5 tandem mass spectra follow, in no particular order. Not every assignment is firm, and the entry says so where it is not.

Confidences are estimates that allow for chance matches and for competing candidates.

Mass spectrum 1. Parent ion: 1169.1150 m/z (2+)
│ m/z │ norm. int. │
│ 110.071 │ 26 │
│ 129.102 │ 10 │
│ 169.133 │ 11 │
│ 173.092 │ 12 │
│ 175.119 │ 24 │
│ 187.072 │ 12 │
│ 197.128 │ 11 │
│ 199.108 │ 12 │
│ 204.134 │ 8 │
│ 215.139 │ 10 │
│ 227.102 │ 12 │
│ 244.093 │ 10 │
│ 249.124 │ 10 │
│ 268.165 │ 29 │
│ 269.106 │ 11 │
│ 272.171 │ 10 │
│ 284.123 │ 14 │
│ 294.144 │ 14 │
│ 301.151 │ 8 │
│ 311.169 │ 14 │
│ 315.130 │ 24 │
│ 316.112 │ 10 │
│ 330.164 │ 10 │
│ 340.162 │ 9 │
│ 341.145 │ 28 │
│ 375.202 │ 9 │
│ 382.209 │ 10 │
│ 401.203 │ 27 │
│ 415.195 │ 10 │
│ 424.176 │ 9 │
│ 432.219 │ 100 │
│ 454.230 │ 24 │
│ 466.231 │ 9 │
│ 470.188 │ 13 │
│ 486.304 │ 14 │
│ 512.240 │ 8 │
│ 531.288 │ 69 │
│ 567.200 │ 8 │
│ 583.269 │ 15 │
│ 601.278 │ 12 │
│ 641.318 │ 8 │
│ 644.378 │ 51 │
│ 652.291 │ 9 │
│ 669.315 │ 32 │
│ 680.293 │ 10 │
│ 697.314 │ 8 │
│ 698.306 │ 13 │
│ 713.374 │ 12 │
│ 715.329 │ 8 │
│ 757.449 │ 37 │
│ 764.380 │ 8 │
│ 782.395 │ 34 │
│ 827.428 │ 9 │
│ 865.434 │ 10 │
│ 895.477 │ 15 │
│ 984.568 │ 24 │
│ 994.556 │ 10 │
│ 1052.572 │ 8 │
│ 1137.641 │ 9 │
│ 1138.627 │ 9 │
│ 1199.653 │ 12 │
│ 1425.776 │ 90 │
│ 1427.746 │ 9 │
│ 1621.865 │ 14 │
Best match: ATIDAENPVPEGSAGGIIIVGGNGK as its M+1 isotope (99%)
PTMs: none
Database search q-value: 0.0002
From protein: V-type proton ATPase subunit E (vma-4, Q01278)
Location: 169-193
Stretches of unproven order: A1-T2, I3-D4, A5-E6, P8-V9, P10-E11, G12-A14, G15-I17, G22-N23, G24-K25
Peak annotations: 204.134 is y2 | 375.202 is y4 | 432.219 is y5 | 531.288 is y6 | 644.378 is y7 | 757.449 is y8 | 984.568 is y11 | 1199.653 is y14 | 1425.776 is y16 | 1621.865 is y18 | 173.092 is b2 | 401.203 is b4 | 601.278 is b6 | 715.329 is b7 | 129.102 is y1-H2O | 301.151 is y3-NH3 | 415.195 is y5-NH3 | 268.165 is b3-H2O | 454.230 is b5-H2O | 583.269 is b6-H2O | 697.314 is b7-H2O | 698.306 is b7-NH3 | 169.133 is int. PV-CO | 187.072 is int. DA | 197.128 is int. PV | 199.108 is int. PE-CO | 215.139 is int. TI | 227.102 is int. PE | 244.093 is int. EN | 284.123 is int. PEG | 311.169 is int. NPV | 315.130 is int. AEN | 316.112 is int. DAE | 330.164 is int. TID | 341.145 is int. ENP

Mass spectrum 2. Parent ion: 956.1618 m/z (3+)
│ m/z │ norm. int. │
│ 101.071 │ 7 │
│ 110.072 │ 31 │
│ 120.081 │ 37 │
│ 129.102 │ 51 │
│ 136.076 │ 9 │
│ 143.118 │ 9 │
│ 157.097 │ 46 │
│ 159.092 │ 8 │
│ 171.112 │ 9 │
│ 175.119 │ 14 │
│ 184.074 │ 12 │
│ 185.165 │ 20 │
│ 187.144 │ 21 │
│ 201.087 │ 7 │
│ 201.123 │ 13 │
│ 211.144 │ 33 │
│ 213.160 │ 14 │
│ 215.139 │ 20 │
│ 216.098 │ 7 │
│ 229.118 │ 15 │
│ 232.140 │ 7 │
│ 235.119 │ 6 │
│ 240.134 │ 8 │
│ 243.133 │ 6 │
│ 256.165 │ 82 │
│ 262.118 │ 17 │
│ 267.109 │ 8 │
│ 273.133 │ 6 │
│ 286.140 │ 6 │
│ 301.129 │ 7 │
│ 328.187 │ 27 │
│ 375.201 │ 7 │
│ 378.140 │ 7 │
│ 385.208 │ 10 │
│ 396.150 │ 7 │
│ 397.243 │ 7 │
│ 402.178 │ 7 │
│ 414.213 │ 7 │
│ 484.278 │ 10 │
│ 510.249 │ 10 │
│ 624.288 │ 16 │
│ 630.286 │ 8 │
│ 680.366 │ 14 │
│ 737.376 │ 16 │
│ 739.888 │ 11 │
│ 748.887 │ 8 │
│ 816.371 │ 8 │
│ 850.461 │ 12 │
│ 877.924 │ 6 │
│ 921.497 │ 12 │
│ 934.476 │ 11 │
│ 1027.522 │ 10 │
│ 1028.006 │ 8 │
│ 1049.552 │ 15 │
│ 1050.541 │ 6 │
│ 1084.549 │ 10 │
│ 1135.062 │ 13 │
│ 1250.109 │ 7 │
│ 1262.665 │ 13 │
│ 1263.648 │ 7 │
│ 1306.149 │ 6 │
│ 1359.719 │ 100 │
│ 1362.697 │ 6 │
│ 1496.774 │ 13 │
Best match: GVVLDLTNWLEEHPGGVQALLNFMGR as its M+1 isotope (98%)
PTMs: none
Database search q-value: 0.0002
From protein: fumarate reductase (NADH) (NCU02580, Q7SHN7)
Location: 555-580
Stretches of unproven order: G1-V2, L4-D5, T7-N8, L10-E12, G15-V17, F23-M24
Peak annotations: 175.119 is y1 | 232.140 is y2 | 510.249 is y4 | 624.288 is y5 | 737.376 is y6 | 850.461 is y7 | 921.497 is y8 | 1049.552 is y9 | 1262.665 is y12 | 1359.719 is y13 | 680.366 is y13 2+ | 1496.774 is y14 | 748.887 is y14 2+ | 934.476 is y17 2+ | 1027.522 is y18 2+ | 1135.062 is y20 2+ | 157.097 is b2 | 256.165 is b3 | 484.278 is b5 | 129.102 is a2 | 185.165 is int. VL-CO | 187.144 is int. LT-CO | 201.123 is int. LD-CO | 213.160 is int. VL | 215.139 is int. LT | 216.098 is int. TN | 229.118 is int. LD | 235.119 is int. HP | 243.133 is int. LE | 262.118 is int. NF | 267.109 is int. EH | 273.133 is int. NW-CO | 301.129 is int. NW | 328.187 is int. VLD | 375.201 is int. LNF | 378.140 is int. EEH-H2O | 396.150 is int. EEH | 402.178 is int. TNW | 414.213 is int. NWL | 101.071 is immonium Q | 110.072 is immonium H | 120.081 is immonium F | 159.092 is immonium W

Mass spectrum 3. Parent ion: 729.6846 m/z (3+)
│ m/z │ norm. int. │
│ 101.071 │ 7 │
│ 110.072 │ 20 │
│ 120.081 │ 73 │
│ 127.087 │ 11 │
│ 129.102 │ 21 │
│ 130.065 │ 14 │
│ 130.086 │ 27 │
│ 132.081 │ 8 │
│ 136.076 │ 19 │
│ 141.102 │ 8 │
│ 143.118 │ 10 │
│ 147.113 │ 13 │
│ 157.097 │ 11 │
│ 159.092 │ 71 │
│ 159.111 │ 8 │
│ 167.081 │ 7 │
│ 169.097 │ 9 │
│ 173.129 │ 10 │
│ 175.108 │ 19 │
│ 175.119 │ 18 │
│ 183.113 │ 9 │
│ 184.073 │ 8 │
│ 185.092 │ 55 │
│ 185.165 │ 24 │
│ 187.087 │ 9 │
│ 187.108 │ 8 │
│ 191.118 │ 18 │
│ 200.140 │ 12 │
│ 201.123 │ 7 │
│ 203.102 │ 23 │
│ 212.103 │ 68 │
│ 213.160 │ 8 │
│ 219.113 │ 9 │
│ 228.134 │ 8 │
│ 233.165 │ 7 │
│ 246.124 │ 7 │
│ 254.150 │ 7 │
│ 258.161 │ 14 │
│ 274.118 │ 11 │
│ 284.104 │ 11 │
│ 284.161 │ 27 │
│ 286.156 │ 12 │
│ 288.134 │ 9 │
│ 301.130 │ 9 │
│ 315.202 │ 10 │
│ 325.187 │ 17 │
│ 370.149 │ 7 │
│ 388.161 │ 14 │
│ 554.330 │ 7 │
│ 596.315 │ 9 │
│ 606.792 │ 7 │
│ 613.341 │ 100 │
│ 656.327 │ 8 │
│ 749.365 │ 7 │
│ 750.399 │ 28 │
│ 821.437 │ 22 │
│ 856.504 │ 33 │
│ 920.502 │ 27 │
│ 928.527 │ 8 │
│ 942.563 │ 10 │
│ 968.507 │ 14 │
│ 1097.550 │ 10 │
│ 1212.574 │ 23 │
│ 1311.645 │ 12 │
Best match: TTVWNSWVDEFAHPNINR as its M+1 isotope (90%); alternatively TTVWN(deam)SWVDEFAHPNINR (10%)
The 1 Da shift has two readings: isotope or deamidation.
PTMs: none
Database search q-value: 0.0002
From protein: Uncharacterized protein (NCU07192, Q1K5V2)
Location: 420-437
Stretches of unproven order: V3-S6, P14-N17
Peak annotations under the best match: 175.119 is y1 | 613.341 is y5 | 750.399 is y6 | 821.437 is y7 | 968.507 is y8 | 1097.550 is y9 | 1212.574 is y10 | 606.792 is y10 2+ | 1311.645 is y11 | 656.327 is y11 2+ | 749.365 is y12 2+ | 203.102 is b2 | 596.315 is y5-NH3 | 185.092 is b2-H2O | 284.161 is b3-H2O | 175.108 is a2 | 173.129 is int. TV-CO | 183.113 is int. TV-H2O | 191.118 is int. FA-CO | 200.140 is int. NI-CO | 201.123 is int. TV | 212.103 is int. PN | 219.113 is int. FA | 228.134 is int. NI | 246.124 is int. SW-CO | 258.161 is int. VW-CO | 274.118 is int. SW | 286.156 is int. VW | 301.130 is int. WN | 325.187 is int. PNI | 370.149 is int. WNS-H2O | 388.161 is int. WNS | 110.072 is immonium H | 120.081 is immonium F | 159.092 is immonium W

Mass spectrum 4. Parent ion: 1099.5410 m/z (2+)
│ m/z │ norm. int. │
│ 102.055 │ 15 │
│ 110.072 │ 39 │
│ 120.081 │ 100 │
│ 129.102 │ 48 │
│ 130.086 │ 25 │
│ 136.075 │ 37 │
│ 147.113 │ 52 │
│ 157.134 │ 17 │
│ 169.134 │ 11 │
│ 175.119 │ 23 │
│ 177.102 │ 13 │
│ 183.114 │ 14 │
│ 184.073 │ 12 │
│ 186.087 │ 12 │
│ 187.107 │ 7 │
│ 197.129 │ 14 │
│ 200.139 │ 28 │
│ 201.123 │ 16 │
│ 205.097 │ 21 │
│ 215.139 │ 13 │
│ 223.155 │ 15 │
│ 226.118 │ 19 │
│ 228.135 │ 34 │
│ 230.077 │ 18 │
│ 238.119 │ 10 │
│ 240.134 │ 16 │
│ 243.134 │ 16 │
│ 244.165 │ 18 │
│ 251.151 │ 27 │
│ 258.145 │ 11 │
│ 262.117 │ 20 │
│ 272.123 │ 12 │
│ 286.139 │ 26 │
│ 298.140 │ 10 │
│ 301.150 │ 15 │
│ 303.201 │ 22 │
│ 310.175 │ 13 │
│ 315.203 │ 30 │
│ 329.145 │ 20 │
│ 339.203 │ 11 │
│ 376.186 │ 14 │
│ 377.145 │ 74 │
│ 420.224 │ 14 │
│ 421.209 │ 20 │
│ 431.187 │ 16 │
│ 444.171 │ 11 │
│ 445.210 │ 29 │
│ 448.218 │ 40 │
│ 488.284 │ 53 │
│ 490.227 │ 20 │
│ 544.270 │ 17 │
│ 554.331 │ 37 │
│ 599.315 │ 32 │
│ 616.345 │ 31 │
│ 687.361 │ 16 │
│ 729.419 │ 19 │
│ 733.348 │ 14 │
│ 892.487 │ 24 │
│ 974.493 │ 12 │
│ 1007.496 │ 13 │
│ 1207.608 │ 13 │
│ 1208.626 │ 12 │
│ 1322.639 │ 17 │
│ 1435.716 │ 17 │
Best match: FGGDVDGIIDSLDYIQGQGVK as its M+2 isotope (99%)
PTMs: none
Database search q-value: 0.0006
From protein: alpha-1,3-glucan synthase (NCU08132, Q7S4J9)
Location: 106-126
Stretches of unproven order: F1-G2, V5-I8, S11-L12, G17-Q18, G19-V20
Peak annotations: 147.113 is y1 | 303.201 is y3 | 488.284 is y5 | 616.345 is y6 | 729.419 is y7 | 892.487 is y8 | 1007.496 is y9 | 1207.608 is y11 | 1322.639 is y12 | 1435.716 is y13 | 205.097 is b2 | 262.117 is b3 | 377.145 is b4 | 129.102 is y1-H2O | 130.086 is y1-NH3 | 599.315 is y6-NH3 | 177.102 is a2 | 186.087 is int. QG | 201.123 is int. SL | 230.077 is int. GGD | 272.123 is int. GDV | 286.139 is int. DGI | 329.145 is int. GGDV | 120.081 is immonium F | 136.075 is immonium Y

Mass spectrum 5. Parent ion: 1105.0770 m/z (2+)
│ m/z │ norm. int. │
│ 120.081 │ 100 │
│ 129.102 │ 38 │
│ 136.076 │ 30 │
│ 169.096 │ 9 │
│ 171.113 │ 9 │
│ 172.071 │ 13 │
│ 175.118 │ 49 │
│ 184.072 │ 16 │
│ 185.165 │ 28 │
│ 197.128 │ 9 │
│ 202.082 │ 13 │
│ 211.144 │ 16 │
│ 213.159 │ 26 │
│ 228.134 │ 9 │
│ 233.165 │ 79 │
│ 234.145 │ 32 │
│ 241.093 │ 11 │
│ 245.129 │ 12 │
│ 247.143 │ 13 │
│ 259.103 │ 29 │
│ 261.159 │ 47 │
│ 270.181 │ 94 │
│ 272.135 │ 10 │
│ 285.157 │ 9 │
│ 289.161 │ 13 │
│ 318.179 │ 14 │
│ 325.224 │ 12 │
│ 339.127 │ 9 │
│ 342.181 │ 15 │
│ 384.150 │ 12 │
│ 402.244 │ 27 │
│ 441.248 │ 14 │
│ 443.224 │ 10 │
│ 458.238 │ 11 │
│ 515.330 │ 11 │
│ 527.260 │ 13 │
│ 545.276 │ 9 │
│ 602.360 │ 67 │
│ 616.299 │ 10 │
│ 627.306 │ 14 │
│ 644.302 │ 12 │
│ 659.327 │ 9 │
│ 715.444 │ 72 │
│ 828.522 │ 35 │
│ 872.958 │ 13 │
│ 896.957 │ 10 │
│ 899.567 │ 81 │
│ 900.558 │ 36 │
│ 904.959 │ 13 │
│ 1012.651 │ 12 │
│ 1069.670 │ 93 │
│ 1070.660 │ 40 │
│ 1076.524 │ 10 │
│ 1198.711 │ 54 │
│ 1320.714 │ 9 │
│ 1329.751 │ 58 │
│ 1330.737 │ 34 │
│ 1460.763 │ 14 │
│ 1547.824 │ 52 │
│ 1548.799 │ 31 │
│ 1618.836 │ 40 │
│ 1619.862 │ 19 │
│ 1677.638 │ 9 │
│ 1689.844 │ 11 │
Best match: FLGNSAASMMEGIAILSLLNR as its M+1 isotope (65%); alternatively FLGN(deam)SAASMMEGIAILSLLNR (35%)
The 1 Da shift has two readings: isotope or deamidation.
From protein: Oxysterol-binding protein (NCU03258, Q7RW03)
Location: 177-197
Peak annotations under the best match: 175.118 is y1 | 289.161 is y2 | 402.244 is y3 | 515.330 is y4 | 602.360 is y5 | 715.444 is y6 | 828.522 is y7 | 899.567 is y8 | 1012.651 is y9 | 1069.670 is y10 | 1198.711 is y11 | 1329.751 is y12 | 1547.824 is y14 | 261.159 is b2 | 318.179 is b3 | 272.135 is y2-NH3 | 644.302 is b7-NH3 | 233.165 is a2 | 171.113 is int. LG | 172.071 is int. GN | 184.072 is int. NS-H2O | 202.082 is int. NS | 228.134 is int. LN | 241.093 is int. GNS-H2O | 259.103 is int. GNS | 285.157 is int. LGN | 120.081 is immonium F

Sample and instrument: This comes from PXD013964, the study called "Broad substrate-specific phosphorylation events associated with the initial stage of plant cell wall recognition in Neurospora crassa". Species: Neurospora crassa. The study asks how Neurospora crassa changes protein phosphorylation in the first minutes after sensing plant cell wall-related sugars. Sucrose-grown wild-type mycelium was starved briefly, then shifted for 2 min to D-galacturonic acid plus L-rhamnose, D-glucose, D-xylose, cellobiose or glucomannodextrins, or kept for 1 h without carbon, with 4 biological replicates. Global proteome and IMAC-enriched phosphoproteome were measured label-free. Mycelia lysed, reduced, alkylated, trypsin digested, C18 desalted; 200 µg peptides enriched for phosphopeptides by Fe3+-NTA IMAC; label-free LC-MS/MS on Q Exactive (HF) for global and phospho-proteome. Sample details: strain: FGSC 2489; genotype: wild type; medium: Vogel's salts, pre-grown on 2% sucrose; treatment: glucomannodextrins; dose: 2 mM; time: 2 minute. The peptides come from proteins digested with trypsin.